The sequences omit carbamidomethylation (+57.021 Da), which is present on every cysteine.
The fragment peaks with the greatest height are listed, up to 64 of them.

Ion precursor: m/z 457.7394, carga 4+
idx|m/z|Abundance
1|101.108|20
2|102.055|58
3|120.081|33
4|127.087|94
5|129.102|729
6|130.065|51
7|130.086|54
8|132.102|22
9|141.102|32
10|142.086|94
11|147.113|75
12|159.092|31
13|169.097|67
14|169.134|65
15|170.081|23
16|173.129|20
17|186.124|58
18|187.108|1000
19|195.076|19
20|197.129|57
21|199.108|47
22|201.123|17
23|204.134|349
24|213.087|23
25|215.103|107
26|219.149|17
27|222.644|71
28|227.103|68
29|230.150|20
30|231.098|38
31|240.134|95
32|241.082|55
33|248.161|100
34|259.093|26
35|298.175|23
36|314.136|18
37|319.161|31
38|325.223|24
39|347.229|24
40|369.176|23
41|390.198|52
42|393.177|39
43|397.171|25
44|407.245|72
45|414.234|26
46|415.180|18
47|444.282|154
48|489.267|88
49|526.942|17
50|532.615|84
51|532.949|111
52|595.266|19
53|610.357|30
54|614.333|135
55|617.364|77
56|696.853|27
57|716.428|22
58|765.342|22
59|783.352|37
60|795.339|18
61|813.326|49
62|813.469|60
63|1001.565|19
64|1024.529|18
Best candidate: DVEEKPESTPVKVADGK
Probability: 99%
Calculated mass: 1826.9262 Da
Precursor error: +1.3 ppm
Share of listed intensity explained: 69%
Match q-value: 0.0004
Stretches of unproven order: D1-V2, E3-K5, P6-E7, S8-T9
Assignments: 187.108 a2 | 129.102 y1-18 | 204.134 y2 | 614.333 y12^2 | 215.103 b2 | 489.267 y5 | 617.364 y6 | 147.113 y1 | 407.245 y8^2 | 227.103 int PE | 169.134 int PV-28 | 102.055 imm(E) | 186.124 y2-18 | 197.129 int PV | 241.082 int EE-18 | 130.086 y1-17 | 390.198 y4 | 199.108 int TP | 231.098 int EE-28 | 319.161 y3 | 610.357 int PVKVAD | 414.234 int KVAD | 259.093 int EE | 325.223 int PVK | 298.175 int TPV | 716.428 y7 | 101.108 imm(K) | 1001.565 y10 | 415.180 int PEST | 314.136 int PES

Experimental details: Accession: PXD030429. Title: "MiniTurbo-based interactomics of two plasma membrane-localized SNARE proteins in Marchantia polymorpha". The sample derives from Marchantia polymorpha. For digestion, trypsin was used. The instrument was Q Exactive, and the fragmentation method was HCD.